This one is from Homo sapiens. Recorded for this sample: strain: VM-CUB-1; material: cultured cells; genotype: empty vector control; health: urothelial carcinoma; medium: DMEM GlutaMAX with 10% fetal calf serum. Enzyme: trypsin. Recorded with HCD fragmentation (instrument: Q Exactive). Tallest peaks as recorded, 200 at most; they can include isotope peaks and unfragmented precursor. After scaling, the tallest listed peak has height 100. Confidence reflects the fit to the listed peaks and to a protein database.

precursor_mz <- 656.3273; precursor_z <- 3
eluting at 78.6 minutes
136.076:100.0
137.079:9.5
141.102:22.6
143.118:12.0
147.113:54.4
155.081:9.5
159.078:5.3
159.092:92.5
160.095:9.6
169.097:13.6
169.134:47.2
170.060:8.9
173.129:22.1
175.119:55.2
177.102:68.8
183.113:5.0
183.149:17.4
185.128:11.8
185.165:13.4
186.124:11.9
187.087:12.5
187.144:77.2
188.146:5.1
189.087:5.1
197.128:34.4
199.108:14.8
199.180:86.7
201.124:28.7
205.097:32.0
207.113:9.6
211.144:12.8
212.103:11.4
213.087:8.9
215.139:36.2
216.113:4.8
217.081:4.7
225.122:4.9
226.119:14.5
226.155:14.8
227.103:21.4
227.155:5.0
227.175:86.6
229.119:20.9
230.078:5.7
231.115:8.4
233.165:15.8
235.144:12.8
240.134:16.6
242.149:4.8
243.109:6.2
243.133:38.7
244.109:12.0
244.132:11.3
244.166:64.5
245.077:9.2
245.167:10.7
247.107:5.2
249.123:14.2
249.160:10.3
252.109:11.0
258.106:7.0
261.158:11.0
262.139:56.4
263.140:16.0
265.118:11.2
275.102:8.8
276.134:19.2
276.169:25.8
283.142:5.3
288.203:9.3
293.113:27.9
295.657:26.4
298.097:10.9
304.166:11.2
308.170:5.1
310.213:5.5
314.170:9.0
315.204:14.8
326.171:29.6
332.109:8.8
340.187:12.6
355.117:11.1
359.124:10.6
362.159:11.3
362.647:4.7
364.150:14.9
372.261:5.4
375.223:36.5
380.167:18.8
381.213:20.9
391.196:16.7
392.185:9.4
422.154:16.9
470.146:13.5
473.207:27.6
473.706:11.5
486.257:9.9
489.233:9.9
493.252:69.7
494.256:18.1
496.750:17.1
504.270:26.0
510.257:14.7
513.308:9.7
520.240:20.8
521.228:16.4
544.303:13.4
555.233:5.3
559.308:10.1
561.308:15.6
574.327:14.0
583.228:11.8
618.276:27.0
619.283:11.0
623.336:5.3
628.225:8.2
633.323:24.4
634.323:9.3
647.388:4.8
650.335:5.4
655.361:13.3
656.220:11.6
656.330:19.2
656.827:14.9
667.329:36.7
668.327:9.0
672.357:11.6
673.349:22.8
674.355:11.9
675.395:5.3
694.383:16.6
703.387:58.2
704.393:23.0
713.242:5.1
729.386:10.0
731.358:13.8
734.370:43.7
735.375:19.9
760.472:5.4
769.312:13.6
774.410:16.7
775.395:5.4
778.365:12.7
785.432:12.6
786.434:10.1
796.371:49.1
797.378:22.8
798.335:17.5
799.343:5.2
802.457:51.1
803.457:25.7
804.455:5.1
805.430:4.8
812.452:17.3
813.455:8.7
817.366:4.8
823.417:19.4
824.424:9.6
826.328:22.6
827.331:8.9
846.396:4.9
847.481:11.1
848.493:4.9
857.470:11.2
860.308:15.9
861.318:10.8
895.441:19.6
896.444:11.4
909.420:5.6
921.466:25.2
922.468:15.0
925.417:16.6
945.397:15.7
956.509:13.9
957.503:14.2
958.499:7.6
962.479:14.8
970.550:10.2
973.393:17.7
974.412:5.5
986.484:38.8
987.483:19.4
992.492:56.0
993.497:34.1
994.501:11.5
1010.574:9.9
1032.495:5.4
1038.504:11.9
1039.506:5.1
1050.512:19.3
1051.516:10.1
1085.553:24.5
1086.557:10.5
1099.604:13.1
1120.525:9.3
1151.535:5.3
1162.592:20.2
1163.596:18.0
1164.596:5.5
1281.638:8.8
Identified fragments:
m/z 175.119: y1
m/z 391.196: y3
m/z 520.240: y4
m/z 633.323: y5
m/z 734.370: y6
m/z 962.479: y8
m/z 205.097: b1
m/z 304.166: b2
m/z 561.308: b4
m/z 729.386: b6
m/z 1120.525: b9
m/z 252.109: y4-NH3^2
m/z 823.417: b14-H2O^2
m/z 177.102: a1
m/z 276.169: a2
m/z 650.335: parent-H2O^3
m/z 656.330: parent^3
m/z 634.323: y5 isotope
m/z 735.375: y6 isotope
Peptide matches: {"(+57.02)-FVKEPAFEDITLESER": "40%"}